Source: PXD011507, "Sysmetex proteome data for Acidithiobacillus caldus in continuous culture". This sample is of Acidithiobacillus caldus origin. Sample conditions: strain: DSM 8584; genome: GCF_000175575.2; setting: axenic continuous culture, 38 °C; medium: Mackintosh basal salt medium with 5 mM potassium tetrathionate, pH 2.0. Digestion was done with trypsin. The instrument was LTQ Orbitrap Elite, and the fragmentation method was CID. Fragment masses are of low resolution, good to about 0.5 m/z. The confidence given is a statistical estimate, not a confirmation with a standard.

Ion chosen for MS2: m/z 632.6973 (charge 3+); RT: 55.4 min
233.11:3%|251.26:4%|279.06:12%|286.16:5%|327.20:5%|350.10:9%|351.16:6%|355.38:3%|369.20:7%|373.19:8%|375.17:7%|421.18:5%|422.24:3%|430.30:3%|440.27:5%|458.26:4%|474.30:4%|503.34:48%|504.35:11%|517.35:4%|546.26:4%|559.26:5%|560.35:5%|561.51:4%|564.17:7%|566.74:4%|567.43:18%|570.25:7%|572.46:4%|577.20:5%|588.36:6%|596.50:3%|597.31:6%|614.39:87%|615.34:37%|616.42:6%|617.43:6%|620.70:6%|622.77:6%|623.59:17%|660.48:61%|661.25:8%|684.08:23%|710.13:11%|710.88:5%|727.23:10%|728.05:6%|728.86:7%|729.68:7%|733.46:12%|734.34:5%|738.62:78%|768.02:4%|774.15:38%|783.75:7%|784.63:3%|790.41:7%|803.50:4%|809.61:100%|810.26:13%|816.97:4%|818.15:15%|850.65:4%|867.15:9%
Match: YDAAGVPQLQVIQLRPK
Estimated confidence: fairly high
PTMs: none
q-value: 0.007
Protein match: Peptidoglycan-binding protein LysM (BAE27_15035, A0A1E7YIW0)
Taxon: Acidithiobacillus caldus
Order not shown by the fragments: Y1-D2, P7-K17
Fragment assignments: 279.06 b_2, 350.10 b_3, 421.18 b_4, 559.26 b_6-H2O, 577.20 b_6, 660.48 y_11 2+, 710.13 y_12 2+, 738.62 y_13 2+, 774.15 y_14 2+, 809.61 y_15 2+, 818.15 b_15-H2O 2+